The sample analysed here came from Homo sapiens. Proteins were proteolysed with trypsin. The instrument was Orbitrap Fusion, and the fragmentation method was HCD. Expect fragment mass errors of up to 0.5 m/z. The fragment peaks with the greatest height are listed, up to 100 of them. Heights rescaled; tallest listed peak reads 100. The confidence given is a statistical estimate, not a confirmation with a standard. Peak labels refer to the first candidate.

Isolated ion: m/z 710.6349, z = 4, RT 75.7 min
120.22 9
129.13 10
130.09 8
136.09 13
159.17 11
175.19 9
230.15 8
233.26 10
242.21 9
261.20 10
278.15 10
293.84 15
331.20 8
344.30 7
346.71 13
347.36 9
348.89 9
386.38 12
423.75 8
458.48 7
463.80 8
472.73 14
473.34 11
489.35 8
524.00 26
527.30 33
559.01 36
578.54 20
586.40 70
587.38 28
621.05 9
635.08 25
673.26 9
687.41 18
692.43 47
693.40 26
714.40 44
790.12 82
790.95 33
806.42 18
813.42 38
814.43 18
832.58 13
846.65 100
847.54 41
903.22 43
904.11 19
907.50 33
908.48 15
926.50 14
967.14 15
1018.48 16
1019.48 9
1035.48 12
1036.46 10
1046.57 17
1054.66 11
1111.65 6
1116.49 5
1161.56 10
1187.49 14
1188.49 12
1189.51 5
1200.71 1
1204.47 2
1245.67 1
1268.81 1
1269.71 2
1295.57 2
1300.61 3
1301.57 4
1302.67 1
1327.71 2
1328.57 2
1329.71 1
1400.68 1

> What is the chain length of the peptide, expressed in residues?
A total of 23 residues.

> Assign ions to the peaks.
331.20 → y3 +LAK
692.43 → y6 +PTY
346.71 → y6++
806.42 → y7 +N
907.50 → y8 +T
1035.48 → y9 +Q
527.30 → b4
1018.48 → b8
578.54 → b9++ +H
635.08 → b10++ +L
472.73 → b11+++ +F
790.12 → b12++ +Y
846.65 → b13++ +L
903.22 → b14++ +L
967.14 → b15++ +Q
129.13 → a1 or y1-H2O
136.09 → imm Y
693.40 → y6 13C
908.48 → y8 13C
1019.48 → b8 13C
1036.46 → y9 13C

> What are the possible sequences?
REKLEAYQHLFYLLQTNPTYLAK (99%)

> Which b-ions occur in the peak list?
b4, b8, b9, b10, b11, b12, b13, b14 and b15.